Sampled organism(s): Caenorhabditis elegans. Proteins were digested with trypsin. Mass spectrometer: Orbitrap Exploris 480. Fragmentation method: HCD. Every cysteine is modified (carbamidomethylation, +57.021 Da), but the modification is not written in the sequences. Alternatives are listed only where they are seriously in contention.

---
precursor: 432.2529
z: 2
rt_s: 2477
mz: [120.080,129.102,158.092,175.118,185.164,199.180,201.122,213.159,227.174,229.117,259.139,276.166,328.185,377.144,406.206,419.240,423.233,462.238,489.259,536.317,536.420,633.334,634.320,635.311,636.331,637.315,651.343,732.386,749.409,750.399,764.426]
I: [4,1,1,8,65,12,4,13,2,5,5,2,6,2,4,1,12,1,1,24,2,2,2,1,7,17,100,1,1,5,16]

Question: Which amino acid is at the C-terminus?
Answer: R (arginine).

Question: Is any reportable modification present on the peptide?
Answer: No modifications to list.

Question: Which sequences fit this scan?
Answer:
1) VIDIFTR (confident, 99%)

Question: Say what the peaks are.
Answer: immonium F at 120.080, y1-NH3 at 158.092, y1 at 175.118, a2 at 185.164, int ID-CO at 201.122, b2 at 213.159, int ID at 229.117, y2-NH3 at 259.139, y2 at 276.166, b3 at 328.185, y3-NH3 at 406.206, y3 at 423.233, y4 at 536.317, y5-H2O at 633.334, y5-NH3 at 634.320, y5 at 651.343, y6 at 764.426

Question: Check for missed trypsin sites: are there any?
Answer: No.

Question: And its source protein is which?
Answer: Conserved oligomeric Golgi complex subunit 3 (cogc-3, Q6AW08), residues 757 to 763.

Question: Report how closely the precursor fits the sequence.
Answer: Theoretical m/z = 432.2529, thus error = 0.0 ppm.